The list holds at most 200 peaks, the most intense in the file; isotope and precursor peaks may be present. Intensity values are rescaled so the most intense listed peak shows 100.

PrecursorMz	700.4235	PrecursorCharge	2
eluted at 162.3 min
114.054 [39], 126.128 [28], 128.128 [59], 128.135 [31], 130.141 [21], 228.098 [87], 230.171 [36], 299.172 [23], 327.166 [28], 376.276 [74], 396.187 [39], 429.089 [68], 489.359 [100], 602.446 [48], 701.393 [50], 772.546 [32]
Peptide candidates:
1. [Acetyl]-ANVSVDGLILK[TMT6plex], probability 99%
Theoretical neutral mass: 1398.8285 Da | Mass error: +2.8 ppm | Intensity explained: 85% | Protein: Uridine 5'-monophosphate synthase (A0A3Q2DVQ9) | Protein's organism: Cyprinodon variegatus | Precursor neutral mass: 1398.832 Da
Ions assigned: b1 (114.05), tag reporter (126.13), tag reporter (128.13), tag reporter (128.14), tag reporter (130.14), b2 (228.10), cleaved tag (230.17), a3 (299.17), b3 (327.17), y1 (376.28), b4-H2O (396.19), y2 (489.36), y3 (602.45), y5 (772.55)

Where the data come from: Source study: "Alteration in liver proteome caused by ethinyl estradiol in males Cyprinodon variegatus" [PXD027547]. The sample material stems from Cyprinodon variegatus. Conditions of this sample: run type: fraction series; material: liver; sex: male; TMT mix: 5 ethinyl estradiol 100 ng/L pools and 5 solvent control (DMSO) pools; time: 7 days exposure. The sample was digested using trypsin. What were the spectra measured on? LTQ Orbitrap Elite.